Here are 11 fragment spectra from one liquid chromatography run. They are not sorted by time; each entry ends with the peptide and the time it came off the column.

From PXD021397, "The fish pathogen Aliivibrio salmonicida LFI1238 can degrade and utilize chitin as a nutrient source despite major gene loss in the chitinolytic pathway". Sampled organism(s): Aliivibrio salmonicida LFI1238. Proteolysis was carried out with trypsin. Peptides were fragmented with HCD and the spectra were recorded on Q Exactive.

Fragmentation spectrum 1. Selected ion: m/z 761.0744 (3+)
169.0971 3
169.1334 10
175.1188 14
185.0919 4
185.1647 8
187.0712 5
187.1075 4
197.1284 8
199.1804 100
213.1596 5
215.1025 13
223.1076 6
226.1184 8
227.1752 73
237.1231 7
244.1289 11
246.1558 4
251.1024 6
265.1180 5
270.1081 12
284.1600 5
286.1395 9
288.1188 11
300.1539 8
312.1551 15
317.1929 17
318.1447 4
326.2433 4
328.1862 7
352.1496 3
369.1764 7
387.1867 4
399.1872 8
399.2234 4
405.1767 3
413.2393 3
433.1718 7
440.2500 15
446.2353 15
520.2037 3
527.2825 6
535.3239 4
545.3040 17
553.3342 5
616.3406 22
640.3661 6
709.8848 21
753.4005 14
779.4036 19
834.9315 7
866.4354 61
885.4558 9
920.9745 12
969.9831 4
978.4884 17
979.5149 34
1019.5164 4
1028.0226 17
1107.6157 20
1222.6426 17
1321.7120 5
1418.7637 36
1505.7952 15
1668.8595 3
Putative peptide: LLVDATYSPVDKISYAVEAAR
Confidence in the match: 0.99
Alternative assignments: nothing close
Ions assigned:
- a2, 199.1804
- b2, 227.1752
- y8, 866.4354
- y13, 1418.7637
- y9, 979.5149
- y6, 616.3406
- y13^2, 709.8848
- y10, 1107.6157
- y7, 779.4036
- y19^2, 1028.0226
- y18^2, 978.4884
- y3, 317.1929
- y11, 1222.6426
- y5, 545.3040
- internal PVDK, 440.2500
- y4, 446.2353
- internal PVD, 312.1551
- y14, 1505.7952
- y14^2, 753.4005
- y1, 175.1188
- internal VD, 215.1025
- y17^2, 920.9745
- internal DAT-H2O, 270.1081
- internal DAT, 288.1188
- internal DK, 244.1289
- internal PV-CO, 169.1334
- y16^2, 885.4558
- internal VDA, 286.1395
- internal SPVD, 399.1872
- internal LV-CO, 185.1647
- internal AVE, 300.1539
- internal PV, 197.1284
- y15^2, 834.9315
- internal TY-CO, 237.1231
- internal LVD, 328.1862
- internal PVDKIS, 640.3661
- internal YS, 251.1024
- internal YS-CO, 223.1076
- y12, 1321.7120
- internal PVDKI, 553.3342
- internal LV, 213.1596
- internal SPV, 284.1600
- internal TY, 265.1180
- internal DA, 187.0712
- b3, 326.2433
- internal VD-CO, 187.1075
- y19-NH3^2, 1019.5164
- internal LVDA, 399.2234
- y2, 246.1558
- y18-NH3^2, 969.9831
- internal VDAT, 387.1867
- internal SP, 185.0919
- internal TYS, 352.1496
- y15, 1668.8595
Retention time: 44.3 min

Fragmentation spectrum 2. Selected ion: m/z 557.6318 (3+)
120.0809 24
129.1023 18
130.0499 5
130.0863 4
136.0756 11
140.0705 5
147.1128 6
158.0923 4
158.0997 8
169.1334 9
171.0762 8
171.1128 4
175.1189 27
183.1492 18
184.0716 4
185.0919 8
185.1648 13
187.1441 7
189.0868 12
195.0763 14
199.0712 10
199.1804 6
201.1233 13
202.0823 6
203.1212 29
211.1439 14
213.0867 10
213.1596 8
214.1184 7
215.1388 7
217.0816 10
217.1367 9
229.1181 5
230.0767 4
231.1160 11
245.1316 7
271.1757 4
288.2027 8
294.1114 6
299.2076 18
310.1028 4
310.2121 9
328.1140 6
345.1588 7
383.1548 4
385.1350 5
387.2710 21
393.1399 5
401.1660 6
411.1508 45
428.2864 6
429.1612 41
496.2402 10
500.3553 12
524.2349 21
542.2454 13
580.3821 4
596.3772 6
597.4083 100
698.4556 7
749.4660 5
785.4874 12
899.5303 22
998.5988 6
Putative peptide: [Gln->pyro-Glu]-QTDTLMVNSTPIVIR
Confidence in the match: 0.99
Alternative assignments: nothing close
Ions assigned:
- y5, 597.4083
- b4-H2O, 411.1508
- b4, 429.1612
- internal MV-CO, 203.1212
- y1, 175.1189
- y8, 899.5303
- b5-H2O, 524.2349
- y3, 387.2710
- internal PI-CO, 183.1492
- y5^2, 299.2076
- internal PI, 211.1439
- b2-H2O, 195.0763
- b5, 542.2454
- internal IV-CO, 185.1648
- internal ST, 189.0868
- y7, 785.4874
- y4, 500.3553
- internal MV, 231.1160
- internal TD, 217.0816
- b2, 213.0867
- internal TD-H2O, 199.0712
- internal PIV, 310.2121
- internal LM-CO, 217.1367
- y2, 288.2027
- internal IV, 213.1596
- internal ST-H2O, 171.0762
- a2, 185.0919
- internal LM, 245.1316
- internal TL-CO, 187.1441
- internal VN, 214.1184
- y6, 698.4556
- internal MVN, 345.1588
- internal TL, 215.1388
- a4, 401.1660
- b3, 328.1140
- internal NS, 202.0823
- y9, 998.5988
- y1-NH3, 158.0923
- y2-NH3, 271.1757
- internal NS-H2O, 184.0716
- b3-H2O, 310.1028
- y5-NH3, 580.3821
Retention time: 54.8 min

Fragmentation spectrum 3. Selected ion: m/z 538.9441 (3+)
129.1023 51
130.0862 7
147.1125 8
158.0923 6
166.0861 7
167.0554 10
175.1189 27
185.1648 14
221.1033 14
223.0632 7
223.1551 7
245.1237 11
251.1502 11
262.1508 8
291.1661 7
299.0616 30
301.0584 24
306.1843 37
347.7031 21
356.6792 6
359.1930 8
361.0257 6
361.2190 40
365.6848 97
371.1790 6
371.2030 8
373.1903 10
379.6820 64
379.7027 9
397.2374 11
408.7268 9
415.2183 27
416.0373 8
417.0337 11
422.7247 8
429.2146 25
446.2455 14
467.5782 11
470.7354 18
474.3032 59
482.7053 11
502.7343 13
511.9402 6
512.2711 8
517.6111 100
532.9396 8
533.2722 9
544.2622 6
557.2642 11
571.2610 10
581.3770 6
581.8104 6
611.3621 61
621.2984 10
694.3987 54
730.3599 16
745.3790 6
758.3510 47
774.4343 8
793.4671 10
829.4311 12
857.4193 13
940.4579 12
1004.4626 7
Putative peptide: VDRYSHVM[Oxidation]HLVSR
Confidence in the match: 0.99
Alternative assignments: nothing close
Ions assigned:
- prec-CH4SO^3, 517.6111
- b6^2, 379.6820
- y5, 611.3621
- y4, 474.3032
- y6-CH4SO, 694.3987
- b6, 758.3510
- y3, 361.2190
- y5^2, 306.1843
- y1, 175.1189
- b7^2, 429.2146
- y6-CH4SO^2, 347.7031
- a6, 730.3599
- b8^2, 502.7343
- b7, 857.4193
- a7, 829.4311
- b8-CH4SO, 940.4579
- y2-NH3, 245.1237
- y11^3, 467.5782
- b9^2, 571.2610
- b5, 621.2984
- y7-CH4SO, 793.4671
- prec-NH3^3, 533.2722
- y6^2, 379.7027
- b3, 371.2030
- y2, 262.1508
- prec-H2O^3, 532.9396
- b8, 1004.4626
- y1-NH3, 158.0923
- internal RYSH, 544.2622
Retention time: 14.1 min

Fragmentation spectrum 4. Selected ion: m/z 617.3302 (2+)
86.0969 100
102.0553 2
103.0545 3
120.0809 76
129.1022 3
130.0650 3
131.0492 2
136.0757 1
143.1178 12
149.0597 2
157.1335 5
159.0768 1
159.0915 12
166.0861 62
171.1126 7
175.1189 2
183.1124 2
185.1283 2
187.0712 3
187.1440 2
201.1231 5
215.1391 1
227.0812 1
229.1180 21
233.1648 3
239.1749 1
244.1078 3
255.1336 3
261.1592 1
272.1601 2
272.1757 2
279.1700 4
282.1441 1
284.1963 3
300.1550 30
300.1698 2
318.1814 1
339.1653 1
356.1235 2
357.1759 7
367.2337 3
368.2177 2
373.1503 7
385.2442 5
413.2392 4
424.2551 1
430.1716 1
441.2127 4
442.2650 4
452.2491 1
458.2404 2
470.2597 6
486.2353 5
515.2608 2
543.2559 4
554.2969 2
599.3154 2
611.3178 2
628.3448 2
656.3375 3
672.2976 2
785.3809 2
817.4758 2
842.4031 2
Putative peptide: IDAIWGELGIF
Confidence in the match: 0.99
Alternative assignments: nothing close
Ions assigned:
- immonium L/I, 86.0969
- immonium F, 120.0809
- y1, 166.0861
- b3, 300.1550
- b2, 229.1180
- internal LG-CO, 143.1178
- immonium W, 159.0915
- internal GELG, 357.1759
- internal LG, 171.1126
- internal WGE, 373.1503
- internal DAIW, 486.2353
- internal AI-CO, 157.1335
- a4, 385.2442
- a2, 201.1231
- y2, 279.1700
- b4, 413.2392
- b6, 656.3375
- internal DA, 187.0712
- internal LGI, 284.1963
- internal WG, 244.1078
- b7, 785.3809
- a3, 272.1601
- a6, 628.3448
- immonium E, 102.0553
- internal IW, 300.1698
- internal AI, 185.1283
- internal IW-CO, 272.1757
- b5, 599.3154
- y3-H2O, 318.1814
- b3-H2O, 282.1441
- y2-H2O, 261.1592
- internal DA-CO, 159.0768
Retention time: 78.1 min

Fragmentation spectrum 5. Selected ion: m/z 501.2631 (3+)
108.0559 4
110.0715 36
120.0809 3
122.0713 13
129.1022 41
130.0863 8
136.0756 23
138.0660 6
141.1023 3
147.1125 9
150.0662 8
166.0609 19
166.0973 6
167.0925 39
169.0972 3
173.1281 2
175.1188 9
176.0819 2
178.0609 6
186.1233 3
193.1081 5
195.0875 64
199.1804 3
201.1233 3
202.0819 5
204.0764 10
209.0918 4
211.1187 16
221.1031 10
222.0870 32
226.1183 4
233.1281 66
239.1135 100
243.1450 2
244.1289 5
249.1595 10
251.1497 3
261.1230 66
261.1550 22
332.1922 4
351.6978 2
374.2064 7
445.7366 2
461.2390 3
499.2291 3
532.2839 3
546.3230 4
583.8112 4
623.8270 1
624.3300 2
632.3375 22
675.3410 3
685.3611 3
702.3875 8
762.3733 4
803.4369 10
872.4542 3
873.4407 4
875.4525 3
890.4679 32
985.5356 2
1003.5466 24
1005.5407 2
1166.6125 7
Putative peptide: THPYISTGLRDNK
Confidence in the match: 0.99
Alternative assignments: nothing close
Ions assigned:
- b2, 239.1135
- internal PY, 261.1230
- internal PY-CO, 233.1281
- y1-H2O, 129.1022
- immonium H, 110.0715
- y8, 890.4679
- y9, 1003.5466
- immonium Y, 136.0756
- y11^2, 632.3375
- y2, 261.1550
- a2, 211.1187
- b2-H2O, 221.1031
- y7, 803.4369
- y1, 147.1125
- y6, 702.3875
- y1-NH3, 130.0863
- y10, 1166.6125
- internal PYI, 374.2064
- y2-NH3, 244.1289
- y8-NH3, 873.4407
- y10^2, 583.8112
- b4, 499.2291
- y8-H2O, 872.4542
- internal IS, 201.1233
- internal PYIS, 461.2390
- y4, 532.2839
- y6-NH3, 685.3611
- internal IS-CO, 173.1281
- y9-H2O, 985.5356
- y6^2, 351.6978
- y2-H2O, 243.1450
- y8^2, 445.7366
- y11-NH3^2 isotope, 624.3300
- y11-NH3^2, 623.8270
Retention time: 14.4 min

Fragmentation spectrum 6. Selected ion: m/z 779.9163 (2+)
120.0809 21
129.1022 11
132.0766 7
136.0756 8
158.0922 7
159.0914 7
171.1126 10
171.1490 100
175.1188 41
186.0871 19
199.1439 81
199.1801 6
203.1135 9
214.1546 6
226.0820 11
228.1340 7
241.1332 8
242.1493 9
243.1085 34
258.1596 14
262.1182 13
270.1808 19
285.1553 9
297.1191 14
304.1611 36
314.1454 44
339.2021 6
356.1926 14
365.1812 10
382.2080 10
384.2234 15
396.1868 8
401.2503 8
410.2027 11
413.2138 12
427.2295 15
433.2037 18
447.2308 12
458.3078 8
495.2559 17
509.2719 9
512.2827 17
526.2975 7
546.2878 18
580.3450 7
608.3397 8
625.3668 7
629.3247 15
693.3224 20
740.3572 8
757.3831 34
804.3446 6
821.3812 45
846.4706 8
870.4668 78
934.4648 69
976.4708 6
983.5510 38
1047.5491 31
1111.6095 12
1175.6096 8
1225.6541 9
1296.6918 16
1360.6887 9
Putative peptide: VVANQIIQM[Oxidation]LEER
Confidence in the match: 0.99
Alternative assignments: nothing close
Ions assigned:
- a2, 171.1490
- b2, 199.1439
- y7-CH4SO, 870.4668
- y7, 934.4648
- y6, 821.3812
- internal ANQ, 314.1454
- y1, 175.1188
- y8-CH4SO, 983.5510
- y2, 304.1611
- y6-CH4SO, 757.3831
- internal NQ, 243.1085
- y8, 1047.5491
- y5, 693.3224
- b3, 270.1808
- internal AN, 186.0871
- y4, 546.2878
- y3, 433.2037
- b5-NH3, 495.2559
- b5, 512.2827
- y11-CH4SO, 1296.6918
- b4, 384.2234
- internal ANQI, 427.2295
- y5-CH4SO, 629.3247
- internal NQI, 356.1926
- y9-CH4SO, 1111.6095
- internal VANQ, 413.2138
- internal VA, 171.1126
- internal VAN, 285.1553
- y11, 1360.6887
- internal QI, 242.1493
- y10-CH4SO, 1225.6541
- y9, 1175.6096
- b6-NH3, 608.3397
- y1-NH3, 158.0922
- b6, 625.3668
- internal QI-CO, 214.1546
Retention time: 41.6 min

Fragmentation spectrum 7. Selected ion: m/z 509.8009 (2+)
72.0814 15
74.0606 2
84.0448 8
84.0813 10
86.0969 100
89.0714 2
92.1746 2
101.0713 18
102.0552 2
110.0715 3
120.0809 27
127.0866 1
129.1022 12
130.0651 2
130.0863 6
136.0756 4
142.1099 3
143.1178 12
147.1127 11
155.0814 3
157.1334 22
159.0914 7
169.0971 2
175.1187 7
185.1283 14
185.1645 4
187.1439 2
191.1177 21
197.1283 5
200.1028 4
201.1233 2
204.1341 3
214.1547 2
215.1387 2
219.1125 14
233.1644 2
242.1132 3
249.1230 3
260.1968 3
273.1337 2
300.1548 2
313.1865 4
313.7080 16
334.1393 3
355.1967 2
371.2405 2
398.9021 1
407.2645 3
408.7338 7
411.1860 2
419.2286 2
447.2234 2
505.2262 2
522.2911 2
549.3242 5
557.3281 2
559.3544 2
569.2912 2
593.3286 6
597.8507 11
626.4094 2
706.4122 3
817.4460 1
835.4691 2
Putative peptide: LAQIADFIK
Confidence in the match: 0.99
Alternative assignments: nothing close
Ions assigned:
- immonium L/I, 86.0969
- immonium F, 120.0809
- a2, 157.1334
- immonium Q, 101.0713
- b2, 185.1283
- y1-H2O, 129.1022
- y1, 147.1127
- immonium K-NH3, 84.0813
- immonium Q-NH3, 84.0448
- y7-H2O^2, 408.7338
- y1-NH3, 130.0863
- y5, 593.3286
- internal AQ, 200.1028
- b3, 313.1865
- y2, 260.1968
- y6, 706.4122
- internal ADF, 334.1393
- y3, 407.2645
- internal IADF, 447.2234
- internal IAD, 300.1548
- y4, 522.2911
- y7-NH3, 817.4460
Retention time: 38.3 min

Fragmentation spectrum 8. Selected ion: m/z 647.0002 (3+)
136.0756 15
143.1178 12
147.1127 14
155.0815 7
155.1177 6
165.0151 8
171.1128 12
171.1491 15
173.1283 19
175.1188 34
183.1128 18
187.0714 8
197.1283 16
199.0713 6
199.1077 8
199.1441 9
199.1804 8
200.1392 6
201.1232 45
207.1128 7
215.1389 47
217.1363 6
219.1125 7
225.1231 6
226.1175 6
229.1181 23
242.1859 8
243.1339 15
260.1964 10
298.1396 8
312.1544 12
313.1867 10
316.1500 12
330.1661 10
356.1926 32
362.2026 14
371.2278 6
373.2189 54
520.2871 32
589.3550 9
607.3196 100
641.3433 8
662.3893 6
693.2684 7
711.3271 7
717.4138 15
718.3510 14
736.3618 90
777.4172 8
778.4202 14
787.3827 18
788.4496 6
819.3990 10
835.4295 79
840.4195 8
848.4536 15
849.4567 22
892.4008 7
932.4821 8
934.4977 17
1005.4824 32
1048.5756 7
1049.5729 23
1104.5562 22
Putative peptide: LKADTEEFAVVESFPTR
Confidence in the match: 0.99
Alternative assignments: nothing close
Ions assigned:
- y5, 607.3196
- y6, 736.3618
- y7, 835.4295
- y3, 373.2189
- internal VE-CO, 201.1232
- y1, 175.1188
- b9, 1005.4824
- y3-NH3, 356.1926
- y4, 520.2871
- internal VE, 229.1181
- b10, 1104.5562
- b7, 787.3827
- y8, 934.4977
- internal VV-CO, 171.1491
- y6-H2O, 718.3510
- internal AV-CO, 143.1178
- internal AV, 171.1128
- internal VES, 316.1500
- internal VV, 199.1441
- internal AD, 187.0714
- internal VES-H2O, 298.1396
- b2, 242.1859
- internal PT, 199.1077
- internal FA, 219.1125
- internal KA, 200.1392
Retention time: 36.7 min

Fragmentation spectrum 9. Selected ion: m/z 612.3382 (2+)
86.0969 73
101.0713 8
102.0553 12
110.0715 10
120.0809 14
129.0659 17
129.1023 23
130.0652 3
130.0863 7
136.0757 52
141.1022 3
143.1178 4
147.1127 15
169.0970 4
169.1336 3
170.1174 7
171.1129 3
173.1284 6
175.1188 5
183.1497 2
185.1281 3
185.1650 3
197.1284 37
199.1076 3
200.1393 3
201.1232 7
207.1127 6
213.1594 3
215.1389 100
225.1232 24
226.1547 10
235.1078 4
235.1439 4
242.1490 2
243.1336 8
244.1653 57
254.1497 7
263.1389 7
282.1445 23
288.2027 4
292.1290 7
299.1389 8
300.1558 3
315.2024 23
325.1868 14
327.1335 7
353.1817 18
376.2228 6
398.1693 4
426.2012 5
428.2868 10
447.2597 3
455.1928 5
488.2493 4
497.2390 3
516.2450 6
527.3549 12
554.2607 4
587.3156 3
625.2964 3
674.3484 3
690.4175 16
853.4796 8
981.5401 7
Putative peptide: EIGAYYVLAPK
Confidence in the match: 0.99
Alternative assignments: nothing close
Ions assigned:
- a2, 215.1389
- immonium L/I, 86.0969
- y2, 244.1653
- immonium Y, 136.0757
- b2-H2O, 225.1232
- y1-H2O, 129.1023
- b3-H2O, 282.1445
- y3, 315.2024
- b4-H2O, 353.1817
- internal GA, 129.0659
- y6, 690.4175
- y1, 147.1127
- y5, 527.3549
- a1, 102.0553
- y2-H2O, 226.1547
- y4, 428.2868
- internal GA-CO, 101.0713
- internal YY-CO, 299.1389
- y7, 853.4796
- b2, 243.1336
- internal YV, 263.1389
- y9, 981.5401
- internal YY, 327.1335
- y1-NH3, 130.0863
- internal GAY, 292.1290
- internal YVL, 376.2228
- b5-H2O, 516.2450
- internal AY-CO, 207.1127
- internal YYV, 426.2012
- internal GAYY, 455.1928
- internal AYY, 398.1693
- internal AP, 169.0970
- internal YV-CO, 235.1439
- internal AY, 235.1078
- internal IG-CO, 143.1178
- internal VL-CO, 185.1650
- b3, 300.1558
- internal VL, 213.1594
- internal AYYV, 497.2390
- internal AP-CO, 141.1022
- internal YVLA, 447.2597
- internal IG, 171.1129
- internal LA, 185.1281
- internal IGA, 242.1490
Retention time: 35.8 min

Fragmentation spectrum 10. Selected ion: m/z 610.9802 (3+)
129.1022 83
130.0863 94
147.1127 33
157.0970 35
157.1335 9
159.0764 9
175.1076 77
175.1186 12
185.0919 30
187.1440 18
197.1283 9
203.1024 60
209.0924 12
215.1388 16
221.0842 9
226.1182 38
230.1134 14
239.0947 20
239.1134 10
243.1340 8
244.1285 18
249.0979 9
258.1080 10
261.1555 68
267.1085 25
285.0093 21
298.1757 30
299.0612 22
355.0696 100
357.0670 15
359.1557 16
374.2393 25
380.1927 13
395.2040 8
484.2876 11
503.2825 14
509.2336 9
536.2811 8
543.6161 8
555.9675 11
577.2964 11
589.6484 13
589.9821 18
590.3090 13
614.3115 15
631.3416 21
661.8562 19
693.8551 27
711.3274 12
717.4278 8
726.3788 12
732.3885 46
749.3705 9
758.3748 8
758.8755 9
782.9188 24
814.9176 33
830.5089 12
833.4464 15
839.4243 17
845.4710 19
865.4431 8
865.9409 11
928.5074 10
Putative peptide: TTLEHEKM[Oxidation]ITQEINK
Confidence in the match: 0.99
Alternative assignments: nothing close
Ions assigned:
- y1-NH3, 130.0863
- y1-H2O, 129.1022
- a2, 175.1076
- y2, 261.1555
- b2, 203.1024
- y6, 732.3885
- y1, 147.1127
- y13^2, 814.9176
- b2-H2O, 185.0919
- b3-H2O, 298.1757
- y11^2, 693.8551
- internal EH, 267.1085
- y3, 374.2393
- y13-CH4SO^2, 782.9188
- y5, 631.3416
- y7, 845.4710
- y11-CH4SO^2, 661.8562
- prec-CH4SO^3 isotope, 589.9821
- y2-NH3, 244.1285
- internal TL-CO, 187.1440
- b7, 839.4243
- internal TL, 215.1388
- internal TQE, 359.1557
- y5-NH3, 614.3115
- y14-CH4SO^2, 833.4464
- y4, 503.2825
- internal TQ, 230.1134
- internal LEH, 380.1927
- prec-CH4SO^3, 589.6484
- y12-CH4SO^2, 726.3788
- b6, 711.3274
- y14^3, 577.2964
- y14^2 isotope, 865.9409
- internal EH-CO, 239.1134
- internal QE, 258.1080
- y8-CH4SO, 928.5074
- internal LEHE, 509.2336
- y12^2 isotope, 758.8755
- y12-H2O^2, 749.3705
- internal TL-H2O, 197.1283
- internal EH-H2O, 249.0979
- y12^2, 758.3748
- internal HEK, 395.2040
- y13^3, 543.6161
- internal LE, 243.1340
- y14^2, 865.4431
Retention time: 15.7 min

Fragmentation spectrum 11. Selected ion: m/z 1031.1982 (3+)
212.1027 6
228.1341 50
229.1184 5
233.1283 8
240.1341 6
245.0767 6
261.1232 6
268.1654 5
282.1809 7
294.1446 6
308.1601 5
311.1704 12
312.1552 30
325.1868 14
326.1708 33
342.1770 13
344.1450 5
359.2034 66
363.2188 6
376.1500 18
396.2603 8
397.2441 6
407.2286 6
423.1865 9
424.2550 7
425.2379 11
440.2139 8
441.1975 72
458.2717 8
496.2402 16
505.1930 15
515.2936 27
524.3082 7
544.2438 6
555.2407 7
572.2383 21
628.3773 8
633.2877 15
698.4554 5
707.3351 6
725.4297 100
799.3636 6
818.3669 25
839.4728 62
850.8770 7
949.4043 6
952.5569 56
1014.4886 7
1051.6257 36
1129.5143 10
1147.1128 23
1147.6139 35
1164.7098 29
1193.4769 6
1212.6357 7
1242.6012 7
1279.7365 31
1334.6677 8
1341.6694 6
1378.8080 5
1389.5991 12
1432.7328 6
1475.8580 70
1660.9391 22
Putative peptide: INPVEDMPYDEKGQPVDIVLNPLGVPSR
Confidence in the match: 0.99
Alternative assignments: nothing close
Ions assigned:
- y7, 725.4297
- internal PVED, 441.1975
- y14, 1475.8580
- y3, 359.2034
- y8, 839.4728
- y9, 952.5569
- b2, 228.1341
- y10, 1051.6257
- y21^2 isotope, 1147.6139
- internal PVE, 326.1708
- y12, 1279.7365
- internal PVD, 312.1552
- y11, 1164.7098
- y5, 515.2936
- y21^2, 1147.1128
- y16, 1660.9391
- internal PVEDM, 572.2383
- internal PYD, 376.1500
- internal PYDEK, 633.2877
- internal PYDE, 505.1930
- b3, 325.1868
- y3-NH3, 342.1770
- internal NPV, 311.1704
- internal PVDI, 425.2379
- y4, 458.2717
- y6, 628.3773
- a4, 396.2603
- y24^2, 1334.6677
- internal NPVE, 440.2139
- internal PY-CO, 233.1283
- b4, 424.2550
- y22^2, 1212.6357
- internal PVDIV, 524.3082
- internal NP, 212.1027
- internal ED, 245.0767
- y26^2, 1432.7328
- y7^2, 363.2188
- b4-NH3, 407.2286
- internal PY, 261.1232
- b7, 799.3636
- internal VE, 229.1184
- internal VED, 344.1450
- y13, 1378.8080
- internal PLG, 268.1654
- b3-NH3, 308.1601
Retention time: 52.3 min